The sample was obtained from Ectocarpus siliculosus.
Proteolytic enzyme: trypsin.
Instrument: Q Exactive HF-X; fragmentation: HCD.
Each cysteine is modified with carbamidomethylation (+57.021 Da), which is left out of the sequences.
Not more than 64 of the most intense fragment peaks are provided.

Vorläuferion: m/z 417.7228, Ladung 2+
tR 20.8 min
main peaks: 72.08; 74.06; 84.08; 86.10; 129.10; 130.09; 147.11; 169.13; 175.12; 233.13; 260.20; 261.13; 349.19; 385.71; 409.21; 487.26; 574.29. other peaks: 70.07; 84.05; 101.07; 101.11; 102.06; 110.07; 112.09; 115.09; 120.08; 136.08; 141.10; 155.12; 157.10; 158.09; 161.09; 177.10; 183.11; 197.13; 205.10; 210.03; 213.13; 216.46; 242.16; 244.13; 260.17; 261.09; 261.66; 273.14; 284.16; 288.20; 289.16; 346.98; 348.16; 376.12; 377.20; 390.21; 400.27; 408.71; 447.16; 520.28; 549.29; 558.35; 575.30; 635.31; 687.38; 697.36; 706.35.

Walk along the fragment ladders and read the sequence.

The neutral mass is 833.431 Da for the 2+ precursor at m/z 417.7228.

With water plus a proton (19.018) as the starting point, the y ladder from the C-terminus reads:
y1 147.11: +128.09 = K
y2 260.20: +113.09 = L/I
y4 520.28: +260.08 = a gap that may be E + M (this step gives no order)
y5 635.31: +115.03 = D
y6 706.35: +71.04 = A
MH+ minus the last y ion: 128.09 = K

Combined: KAD[260.08 Da]LK. These steps give only the mass of each gap. Any L could be I.

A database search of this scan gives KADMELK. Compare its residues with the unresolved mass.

ME weighs 260.083, for the gap of 260.08.
The whole peptide comes to 833.432 Da, against 833.431 measured.

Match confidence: firm
Fragment ions: 84.05 imm E-18, 84.08 imm K-17, 86.10 imm L/I, 101.11 a1, 102.06 imm E, 129.10 y1-18, 130.09 y1-17, 147.11 y1, 183.11 b2-17, 260.20 y2, 409.21 prec-17(2+), 520.28 y4, 635.31 y5, 706.35 y6
Likely co-fragmented peptide: M[Oxidation]ISPTNR, charge 2, m/z 417.71; its peaks: 175.12 y1, 261.13 b2, 289.16 y2, 348.16 b3, 390.21 y3, 487.26 y4, 574.29 y5